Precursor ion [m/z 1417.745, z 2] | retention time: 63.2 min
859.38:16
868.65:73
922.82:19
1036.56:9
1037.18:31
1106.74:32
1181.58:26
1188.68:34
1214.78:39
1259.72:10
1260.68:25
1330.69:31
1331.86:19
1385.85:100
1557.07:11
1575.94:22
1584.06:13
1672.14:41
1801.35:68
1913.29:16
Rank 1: [iTRAQ8plex]-ATM[Oxidation]NLALAGDILAAGQDAQC[Carbamidomethyl]QLLR 90%
PTMs: an iTRAQ 8-plex tag on the N-terminus, oxidation on M3 and carbamidomethylation on C20; Calculated monoisotopic mass: 2833.4733 Da; Explained intensity: 41%; Bonds covered: 7 of 23; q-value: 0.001; Observed mass: 2833.475 Da; Order not fixed by the main ion series: A1-A6, L7-A8, G15-R24
Peaks accounted for:
922.82	b6
1106.74	b8
1188.68	y10
1259.72	y11
1260.68	b10-H2O
1330.69	y12
1331.86	y12+i
1557.07	y14
1575.94	b13
1672.14	y15
1913.29	y18

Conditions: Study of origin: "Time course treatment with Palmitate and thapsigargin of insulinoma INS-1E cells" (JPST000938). Sample origin: Rattus rattus. Sample details: material: INS-1E insulinoma cells; strain: INS-1E. Protein digestion was performed with trypsin. Mass spectrometer LTQ Orbitrap Velos, fragmentation CID. The fragment scans are low resolution (about ±0.5 m/z).